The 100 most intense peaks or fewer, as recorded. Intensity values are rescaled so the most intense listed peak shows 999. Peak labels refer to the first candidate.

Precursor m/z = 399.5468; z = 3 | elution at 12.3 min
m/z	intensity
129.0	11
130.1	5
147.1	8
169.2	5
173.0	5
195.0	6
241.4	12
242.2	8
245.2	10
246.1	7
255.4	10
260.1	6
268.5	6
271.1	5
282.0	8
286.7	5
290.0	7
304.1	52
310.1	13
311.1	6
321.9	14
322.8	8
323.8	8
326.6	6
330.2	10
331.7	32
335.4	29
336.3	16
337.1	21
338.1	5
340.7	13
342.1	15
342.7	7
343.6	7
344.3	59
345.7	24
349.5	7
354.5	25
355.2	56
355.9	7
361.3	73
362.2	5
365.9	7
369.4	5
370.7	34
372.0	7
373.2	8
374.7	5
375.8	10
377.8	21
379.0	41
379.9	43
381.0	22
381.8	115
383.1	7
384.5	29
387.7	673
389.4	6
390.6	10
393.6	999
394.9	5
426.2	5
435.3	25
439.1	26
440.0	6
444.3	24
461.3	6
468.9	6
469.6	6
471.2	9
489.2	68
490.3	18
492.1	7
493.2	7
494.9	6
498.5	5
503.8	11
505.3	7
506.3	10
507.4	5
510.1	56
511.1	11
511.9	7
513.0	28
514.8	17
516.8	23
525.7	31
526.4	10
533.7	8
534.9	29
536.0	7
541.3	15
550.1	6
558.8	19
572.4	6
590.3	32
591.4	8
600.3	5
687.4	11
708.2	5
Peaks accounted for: 393.6 is precursor-18^3+ | 489.2 is y4 | 344.3 is y6^2+ | 510.1 is b5 | 304.1 is b6^2+ | 379.9 is y7^2+ | 590.3 is y5 | 525.7 is b10^2+ | 513.0 is y9^2+ | 439.1 is b4 | 444.3 is y8^2+ | 490.3 is y4 13C | 511.1 is b5 13C | 591.4 is y5 13C | 440.0 is b4 13C
Peptide call: N[+0.9840]GHEAPTTKIK (98%)
Modified residues: deamidation on N1; Intensity explained: 45%; Bond coverage: 7 of 10; Order not shown by the fragments: N1-G2, T8-I10

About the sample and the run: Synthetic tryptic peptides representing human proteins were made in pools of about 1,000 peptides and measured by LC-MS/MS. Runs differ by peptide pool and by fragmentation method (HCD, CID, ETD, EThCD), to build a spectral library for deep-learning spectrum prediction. Conditions of this sample: run type: standard; material: synthetic tryptic peptide pool. The mass spectrometer used was Orbitrap Fusion ETD, with CID as the fragmentation method. MS2 resolution: low (0.5 m/z tolerance). These are synthetic peptides, not a digest.